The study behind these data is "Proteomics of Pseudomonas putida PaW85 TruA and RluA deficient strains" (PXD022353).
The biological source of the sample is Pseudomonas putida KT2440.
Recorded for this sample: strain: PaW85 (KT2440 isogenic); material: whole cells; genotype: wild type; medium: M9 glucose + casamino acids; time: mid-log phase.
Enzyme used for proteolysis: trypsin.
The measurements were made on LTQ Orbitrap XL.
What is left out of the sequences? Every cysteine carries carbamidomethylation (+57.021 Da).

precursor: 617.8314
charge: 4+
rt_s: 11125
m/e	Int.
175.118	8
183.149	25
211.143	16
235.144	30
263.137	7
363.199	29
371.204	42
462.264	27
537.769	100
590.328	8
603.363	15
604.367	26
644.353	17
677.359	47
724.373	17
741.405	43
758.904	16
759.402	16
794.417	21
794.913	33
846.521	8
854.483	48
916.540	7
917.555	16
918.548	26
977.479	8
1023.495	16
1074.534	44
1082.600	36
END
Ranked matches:
- LIRPGMSVIDLGAAPGGWSQVTSR (about even)
- IIRPGMSVIDLGAAPGGWSQVTSR (about even)
Observed mass: 2467.296 Da
Annotated peaks for the first candidate: 537.77: y10++ | 854.48: b8 | 677.36: y6 | 1074.53: y10 | 1082.60: b10 | 363.20: y3 | 462.26: y4 | 977.48: y9 | 175.12: y1 | 590.33: y5